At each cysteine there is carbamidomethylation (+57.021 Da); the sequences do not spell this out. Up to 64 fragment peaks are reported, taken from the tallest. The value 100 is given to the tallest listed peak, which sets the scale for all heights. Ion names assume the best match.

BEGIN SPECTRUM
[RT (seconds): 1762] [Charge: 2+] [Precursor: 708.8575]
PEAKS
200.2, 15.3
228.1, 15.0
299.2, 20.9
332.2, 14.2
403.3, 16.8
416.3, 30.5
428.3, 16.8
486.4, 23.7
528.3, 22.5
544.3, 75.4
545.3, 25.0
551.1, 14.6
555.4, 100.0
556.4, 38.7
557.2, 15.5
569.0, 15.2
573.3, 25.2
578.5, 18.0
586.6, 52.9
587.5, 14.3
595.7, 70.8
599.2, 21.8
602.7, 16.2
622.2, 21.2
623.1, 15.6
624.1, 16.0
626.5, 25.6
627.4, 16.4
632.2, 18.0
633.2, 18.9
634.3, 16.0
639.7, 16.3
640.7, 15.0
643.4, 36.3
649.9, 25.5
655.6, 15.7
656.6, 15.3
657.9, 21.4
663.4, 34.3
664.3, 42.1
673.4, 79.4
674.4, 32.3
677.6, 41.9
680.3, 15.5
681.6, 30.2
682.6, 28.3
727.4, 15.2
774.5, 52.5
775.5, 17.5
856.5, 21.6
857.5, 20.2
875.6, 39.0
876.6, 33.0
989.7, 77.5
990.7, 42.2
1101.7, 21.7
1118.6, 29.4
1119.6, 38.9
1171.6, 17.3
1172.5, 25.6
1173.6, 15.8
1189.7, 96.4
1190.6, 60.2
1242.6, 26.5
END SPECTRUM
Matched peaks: 200.2 a2+ | 228.1 b2+ | 299.2 b3+ | 416.3 y3+ | 428.3 b4+ | 544.3 y4+ | 545.3 y4+ 13C | 595.7 y10++ | 626.5 b6-NH3+ | 643.4 b6+ | 673.4 y5+ | 674.4 y5+ 13C | 727.4 b7-NH3+ | 774.5 y6+ | 775.5 y6+ 13C | 856.5 b8-NH3+ | 875.6 y7+ | 989.7 y8+ | 990.7 y8+ 13C | 1101.7 y9-NH3+ or a10+ | 1118.6 y9+ | 1171.6 y10-H2O+ | 1172.5 y10-NH3+ | 1173.6 y10-NH3+ 13C | 1189.7 y10+ | 1190.6 y10+ 13C | 1242.6 b11+
Leading candidate: NIAENTTEQQLR (99%)
Formula: C57H97N19O23; Mass error: -0.0 ppm; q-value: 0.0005; From protein: RRM domain-containing protein (TCDM_05498, V5BN95); Taxon: Trypanosoma cruzi

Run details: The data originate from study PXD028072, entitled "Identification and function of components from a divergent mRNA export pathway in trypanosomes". Species of origin: Trypanosoma cruzi Dm28c. Experimental condition: strain: Dm28c; genotype: wild type. Protease for the digest: trypsin. Spectra from LTQ Orbitrap XL ETD. Low-resolution MS/MS; allow 0.5 m/z on fragment masses.